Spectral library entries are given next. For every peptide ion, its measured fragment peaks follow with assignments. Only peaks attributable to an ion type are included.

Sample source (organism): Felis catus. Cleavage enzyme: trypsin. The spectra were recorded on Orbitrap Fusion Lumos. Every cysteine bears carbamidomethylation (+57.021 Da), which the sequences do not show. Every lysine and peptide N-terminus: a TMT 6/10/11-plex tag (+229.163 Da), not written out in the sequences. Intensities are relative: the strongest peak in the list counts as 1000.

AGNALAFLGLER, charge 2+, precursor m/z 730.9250
[
727.4262 | 1000 [b6];
230.1690 | 899 [tag ion];
175.1180 | 873 [y1];
874.4954 | 691 [b7];
1160.6376 | 516 [y11];
120.0800 | 459 [immonium F];
1044.5966 | 414 [b9];
656.3909 | 386 [b5];
543.3049 | 380 [b4];
987.5792 | 265 [b8];
301.2063 | 242 [b1];
722.4106 | 220 [parent-17(2+)];
805.4600 | 207 [y7];
472.2692 | 198 [b3];
989.5648 | 168 [y9];
1157.6809 | 165 [b10];
287.1341 | 161 [y2-17];
273.2114 | 130 [a1]
]
Reliability: 99%

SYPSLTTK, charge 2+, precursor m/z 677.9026
[
230.1694 | 1000 [tag ion];
875.5372 | 977 [y6];
376.2747 | 568 [y1];
480.2641 | 566 [b2];
317.2012 | 556 [b1];
452.2703 | 381 [a2];
477.3220 | 337 [y2];
578.3702 | 288 [y3];
1038.6007 | 259 [y7];
691.4531 | 154 [y4];
778.4885 | 136 [y5];
289.2065 | 126 [a1];
664.3483 | 122 [b4]
]
Reliability: 99%